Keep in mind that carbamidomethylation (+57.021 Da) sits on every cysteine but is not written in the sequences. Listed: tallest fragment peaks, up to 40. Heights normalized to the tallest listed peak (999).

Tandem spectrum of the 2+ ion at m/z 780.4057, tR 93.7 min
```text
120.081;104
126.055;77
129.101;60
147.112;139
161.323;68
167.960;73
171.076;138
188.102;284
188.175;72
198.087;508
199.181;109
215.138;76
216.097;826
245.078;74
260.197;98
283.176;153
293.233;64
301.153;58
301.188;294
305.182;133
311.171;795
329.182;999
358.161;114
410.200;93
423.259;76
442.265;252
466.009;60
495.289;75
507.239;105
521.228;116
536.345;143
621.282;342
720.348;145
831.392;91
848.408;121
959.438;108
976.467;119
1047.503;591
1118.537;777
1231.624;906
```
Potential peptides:
- NTIIAAQQVNSDGTK	secure, 99%
PTMs: none
Molecular formula: C64H110N20O25
Theoretical neutral mass: 1558.7951 Da
Precursor error: +1.1 ppm
Share of listed intensity explained: 81%
Cleavages seen: 11 of 14
Order not shown by the fragments: N1-T2, S11-D12, G13-T14
Peak labels:
```text
120.081;104 unknown
126.055;77 unknown
129.101;60 y1-H2O+
147.112;139 y1+
161.323;68 unknown
167.960;73 unknown
171.076;138 unknown
188.102;284 a2+
188.175;72 unknown
198.087;508 b2-H2O+
199.181;109 unknown
215.138;76 int(TI)
216.097;826 b2+
245.078;74 unknown
260.197;98 unknown
283.176;153 unknown
293.233;64 unknown
301.153;58 unknown
301.188;294 a3+
305.182;133 y3+
311.171;795 b3-H2O+
329.182;999 b3+
358.161;114 unknown
410.200;93 unknown
423.259;76 unknown
442.265;252 b4+
466.009;60 unknown
495.289;75 b5-H2O+
507.239;105 y5+
521.228;116 unknown
536.345;143 unknown
621.282;342 y6+
720.348;145 y7+
831.392;91 unknown
848.408;121 y8+
959.438;108 y9-NH3+
976.467;119 y9+
1047.503;591 y10+
1118.537;777 y11+
1231.624;906 y12+
```

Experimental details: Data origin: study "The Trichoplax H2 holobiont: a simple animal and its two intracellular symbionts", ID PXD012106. Material from Trichoplax sp. H2 was analysed. Sample details: material: whole animals. Proteins were cut into peptides with trypsin. Measured on Q Exactive (HCD).